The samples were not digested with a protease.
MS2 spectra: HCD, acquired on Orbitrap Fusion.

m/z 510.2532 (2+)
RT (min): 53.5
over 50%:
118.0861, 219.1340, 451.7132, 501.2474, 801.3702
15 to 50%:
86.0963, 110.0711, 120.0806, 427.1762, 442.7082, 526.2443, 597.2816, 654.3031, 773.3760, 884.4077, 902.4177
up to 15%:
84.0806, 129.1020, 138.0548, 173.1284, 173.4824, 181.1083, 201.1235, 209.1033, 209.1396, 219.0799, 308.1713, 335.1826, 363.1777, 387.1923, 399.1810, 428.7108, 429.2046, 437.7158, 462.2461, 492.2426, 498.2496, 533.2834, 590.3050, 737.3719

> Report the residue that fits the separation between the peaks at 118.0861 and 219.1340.
The separation is 101.0479, consistent with threonine (T) at residue mass 101.0477.

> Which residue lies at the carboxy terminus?
Valine, symbol V.

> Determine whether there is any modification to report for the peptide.
Yes. To report: oxidation on M2.

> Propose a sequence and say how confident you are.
{"AM[Oxidation]AHVAGFTV": 0.99}

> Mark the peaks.
ion	m/z
b8	801.3702
y2	219.1340
y1	118.0861
b9(2+)	451.7132
precursor-H2O(2+)	501.2474
b9	902.4177
F immonium	120.0806
H immonium	110.0711
b7	654.3031
b4	427.1762
b5	526.2443
b9-H2O(2+)	442.7082
b9-H2O	884.4077
b6	597.2816
a8	773.3760
a5	498.2496
y2-H2O	201.1235
b8-CH4SO	737.3719
a4	399.1810
b5-CH4SO	462.2461
int(AH-CO)	181.1083
b4-CH4SO	363.1777
int(AH)	209.1033
b7-CH4SO	590.3050
b2	219.0799
int(AHV)	308.1713
b6-CH4SO	533.2834

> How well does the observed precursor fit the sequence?
Theoretical m/z = 510.2526, thus error = +1.2 ppm.

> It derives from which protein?
Oxaloacetate tautomerase FAHD2B, mitochondrial (FAHD2B, Q6P2I3), residues 178 to 187 (not unique: other genes encoding it, 1).

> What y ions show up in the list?
y1 and y2.